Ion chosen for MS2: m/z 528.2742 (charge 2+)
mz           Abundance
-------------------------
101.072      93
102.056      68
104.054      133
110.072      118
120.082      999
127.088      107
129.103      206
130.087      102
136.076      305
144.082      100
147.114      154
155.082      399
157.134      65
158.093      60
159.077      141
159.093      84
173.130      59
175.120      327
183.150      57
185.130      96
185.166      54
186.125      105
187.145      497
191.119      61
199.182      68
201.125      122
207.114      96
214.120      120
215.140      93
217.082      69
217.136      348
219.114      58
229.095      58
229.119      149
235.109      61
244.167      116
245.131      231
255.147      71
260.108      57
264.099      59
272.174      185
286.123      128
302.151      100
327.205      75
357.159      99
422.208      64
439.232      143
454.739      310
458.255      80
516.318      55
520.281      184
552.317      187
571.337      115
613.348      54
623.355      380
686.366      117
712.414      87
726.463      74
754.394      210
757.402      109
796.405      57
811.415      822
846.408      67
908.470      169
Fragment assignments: {"y1": 175.120, "y3": 439.232, "y4": 552.317, "y5": 623.355, "y6": 754.394, "y7": 811.415, "y8": 908.470, "y8^2": 454.739, "b2": 245.131, "b3": 302.151, "y1-NH3": 158.093, "y3-NH3": 422.208, "a2": 217.136, "internal PG-CO": 127.088, "internal PG": 155.082, "internal AI-CO": 157.134, "internal AI": 185.130, "internal IT-CO": 187.145, "internal IT": 215.140, "internal GMA": 260.108, "internal PGM": 286.123, "internal PGMA": 357.159, "imm. M": 104.054, "imm. F": 120.082, "imm. Y": 136.076}
Potential peptides:
  FPGMAITYR (prob. 0.99)
Molecular formula: C49H74N12O12S
Precursor mass error: +6.5 ppm
Bond coverage: 7 of 8
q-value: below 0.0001
Protein: Fumarate reductase (OSM2, Q5AKX2)
Species: Candida albicans
Measured neutral mass: 1054.534 Da
Stretches of unproven order: T7-Y8

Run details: Material from Candida albicans was analysed. Sample details: material: isolated mitochondria; extract: FASP trypsin digest. Enzyme used for proteolysis: trypsin. Instrument: LTQ Orbitrap Elite, HCD.